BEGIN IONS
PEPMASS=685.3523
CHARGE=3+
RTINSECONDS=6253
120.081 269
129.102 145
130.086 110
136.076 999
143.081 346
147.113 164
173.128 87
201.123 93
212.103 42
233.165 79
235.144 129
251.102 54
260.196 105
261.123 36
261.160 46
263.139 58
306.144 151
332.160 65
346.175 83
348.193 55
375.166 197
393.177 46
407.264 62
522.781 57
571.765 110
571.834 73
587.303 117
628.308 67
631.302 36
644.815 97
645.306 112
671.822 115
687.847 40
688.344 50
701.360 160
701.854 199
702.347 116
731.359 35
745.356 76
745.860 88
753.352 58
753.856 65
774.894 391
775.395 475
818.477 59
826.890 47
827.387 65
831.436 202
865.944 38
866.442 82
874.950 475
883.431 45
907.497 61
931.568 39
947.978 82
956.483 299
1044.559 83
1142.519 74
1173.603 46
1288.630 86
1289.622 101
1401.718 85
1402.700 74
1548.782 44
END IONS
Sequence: (carb)-VYSLFLDEHRSEQFLK
Posterior probability: 0.80
Observed mass: 2053.035 Da
Assigned peaks: immonium F 120.081; y1-H2O+ 129.102; y1-NH3+ 130.086; immonium Y 136.076; b1+ 143.081; y1+ 147.113; internal-SL-CO 173.128; internal-SL 201.123; internal-LF-CO 233.165; internal-YS 251.102; y2+ 260.196; internal-LF 261.160; b2+ 306.144; internal-SLF 348.193; b3-H2O+ 375.166; b3+ 393.177; y3+ 407.264; y8++ 522.781; y9++ 587.303; y10++ 644.815; y11++ 701.360; y12++ 774.894; y12++ isotope 775.395; y13++ 831.436; y14-H2O++ 865.944; y14-NH3++ 866.442; y14++ 874.950; y7+ 907.497; y15-NH3++ 947.978; y15++ 956.483; y8+ 1044.559; y9+ 1173.603; y10+ 1288.630; y10+ isotope 1289.622; y11+ 1401.718; y12+ 1548.782

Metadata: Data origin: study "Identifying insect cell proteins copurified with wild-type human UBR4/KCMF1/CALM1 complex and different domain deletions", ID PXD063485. The sample was sourced from Trichoplusia ni. Sample details: strain: High Five cells; material: purified recombinant human UBR4/KCMF1/CALM1 complex with copurified insect proteins; extract: HisTrap affinity and size-exclusion purification. Cleaved with trypsin. Instrument: Orbitrap Exploris 480, HCD.